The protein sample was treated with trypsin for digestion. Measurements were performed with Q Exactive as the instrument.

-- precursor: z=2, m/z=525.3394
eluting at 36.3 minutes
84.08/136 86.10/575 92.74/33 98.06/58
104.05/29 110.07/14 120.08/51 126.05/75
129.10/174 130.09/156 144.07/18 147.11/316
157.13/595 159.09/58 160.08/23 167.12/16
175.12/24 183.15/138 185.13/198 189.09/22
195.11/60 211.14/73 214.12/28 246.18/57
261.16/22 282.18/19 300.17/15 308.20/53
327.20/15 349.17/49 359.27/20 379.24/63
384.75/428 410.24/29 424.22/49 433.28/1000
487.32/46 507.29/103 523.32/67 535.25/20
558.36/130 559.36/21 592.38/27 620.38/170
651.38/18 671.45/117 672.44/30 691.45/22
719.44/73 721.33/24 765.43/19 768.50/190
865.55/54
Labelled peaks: 147.11 [y1 +K], 246.18 [y2 +V], 359.27 [y3 +L], 487.32 [y5 +GA], 558.36 [y6 +A], 671.45 [y7 +L], 768.50 [y8 +P], 384.75 [y8 2+], 865.55 [y9 +P], 433.28 [y9 2+], 185.13 [b2 +AI], 282.18 [b3 +P], 379.24 [b4 +P], 620.38 [b7 +LAG], 129.10 [y1-H2O], 130.09 [y1-NH3], 167.12 [b2-H2O], 157.13 [a2], 183.15 [int. IP-CO], 195.11 [int. PP], 211.14 [int. IP], 308.20 [int. IPP], 410.24 [int. PLAGA], 507.29 [int. PPLAGA], 523.32 [int. PLAGAL], 84.08 [imm K-NH3], 86.10 [imm L/I]
Top hit: AIPPLAGALVK (very high, 99%)
Mods: none
Elemental formula: C50H88N12O12
Intensity explained: 86%
Cleavages seen: 9 of 10
Precursor neutral mass: 1048.664 Da
Order taken from the database: A1-I2